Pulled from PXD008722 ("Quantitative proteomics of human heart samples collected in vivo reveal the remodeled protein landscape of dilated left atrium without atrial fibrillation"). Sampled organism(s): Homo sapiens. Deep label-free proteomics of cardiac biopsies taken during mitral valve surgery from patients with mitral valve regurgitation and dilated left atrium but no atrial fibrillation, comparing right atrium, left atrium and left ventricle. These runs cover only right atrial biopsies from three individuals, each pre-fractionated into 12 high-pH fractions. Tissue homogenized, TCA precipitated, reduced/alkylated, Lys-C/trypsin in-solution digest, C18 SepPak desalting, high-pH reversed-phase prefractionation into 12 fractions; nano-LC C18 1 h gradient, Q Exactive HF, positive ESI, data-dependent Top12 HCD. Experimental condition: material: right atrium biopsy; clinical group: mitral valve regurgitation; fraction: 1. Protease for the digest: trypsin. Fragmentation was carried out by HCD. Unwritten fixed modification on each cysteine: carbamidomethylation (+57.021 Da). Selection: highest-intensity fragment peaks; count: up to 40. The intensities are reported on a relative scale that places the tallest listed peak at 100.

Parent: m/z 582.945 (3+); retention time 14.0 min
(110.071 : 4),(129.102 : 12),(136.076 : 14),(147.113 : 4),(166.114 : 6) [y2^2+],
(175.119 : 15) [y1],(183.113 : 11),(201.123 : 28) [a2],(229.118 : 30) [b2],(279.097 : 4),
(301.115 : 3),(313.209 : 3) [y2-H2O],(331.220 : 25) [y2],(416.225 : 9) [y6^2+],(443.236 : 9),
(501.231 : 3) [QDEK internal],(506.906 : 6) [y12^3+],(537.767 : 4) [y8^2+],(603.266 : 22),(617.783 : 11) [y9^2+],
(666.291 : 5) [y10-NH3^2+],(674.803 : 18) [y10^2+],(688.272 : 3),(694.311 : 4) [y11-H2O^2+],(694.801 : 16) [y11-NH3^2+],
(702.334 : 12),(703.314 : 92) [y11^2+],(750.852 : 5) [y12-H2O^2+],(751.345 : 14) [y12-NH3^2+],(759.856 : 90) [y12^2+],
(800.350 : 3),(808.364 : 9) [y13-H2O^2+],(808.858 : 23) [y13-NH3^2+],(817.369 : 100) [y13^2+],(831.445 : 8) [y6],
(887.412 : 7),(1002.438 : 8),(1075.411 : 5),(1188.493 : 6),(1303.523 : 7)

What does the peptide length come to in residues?
It has 14 residues.

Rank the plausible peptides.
{"IDLGNCQDEKQDRR": "99%"}